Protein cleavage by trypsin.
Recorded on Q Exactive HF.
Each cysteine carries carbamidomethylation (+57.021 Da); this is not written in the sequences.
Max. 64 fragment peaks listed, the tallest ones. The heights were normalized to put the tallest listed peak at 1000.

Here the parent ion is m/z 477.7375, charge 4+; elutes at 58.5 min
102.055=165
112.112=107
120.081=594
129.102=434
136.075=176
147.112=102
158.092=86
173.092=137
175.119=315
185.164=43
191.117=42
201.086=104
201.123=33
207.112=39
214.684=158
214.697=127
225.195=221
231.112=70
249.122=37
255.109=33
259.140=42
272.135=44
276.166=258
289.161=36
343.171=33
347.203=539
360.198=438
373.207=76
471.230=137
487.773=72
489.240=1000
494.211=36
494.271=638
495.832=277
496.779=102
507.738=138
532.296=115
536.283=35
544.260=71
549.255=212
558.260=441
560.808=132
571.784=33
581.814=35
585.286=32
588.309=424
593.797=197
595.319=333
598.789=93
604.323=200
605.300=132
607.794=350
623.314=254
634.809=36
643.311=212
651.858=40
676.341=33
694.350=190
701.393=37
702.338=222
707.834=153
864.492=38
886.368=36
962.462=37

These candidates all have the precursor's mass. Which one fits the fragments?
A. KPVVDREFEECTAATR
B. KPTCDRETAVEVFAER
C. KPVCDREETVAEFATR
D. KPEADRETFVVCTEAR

KPVCDREETVAEFATR, option C. b and y ions matched in the spectrum: 3 for A, 1 for B, 11 for C and 1 for D.

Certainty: high
Matched peaks: y4+ = 494.271, Imm-F = 120.081, y3+ = 347.203, b9++ = 558.260, b10++ = 607.794, y1+ = 175.119, y2+ = 276.166, y5+ = 623.314, b9-H2O++ = 549.255, b11++ = 643.311, y6+ = 694.350, Imm-E = 102.055, b12++ = 707.834, b8++ = 507.738, AT internal = 173.092, y5-H2O+ = 605.300, AE internal = 201.086, b10-H2O++ = 598.789, y1-NH3+ = 158.092, DR internal = 272.135, y2-NH3+ = 259.140, TV internal = 201.123, y6-H2O+ = 676.341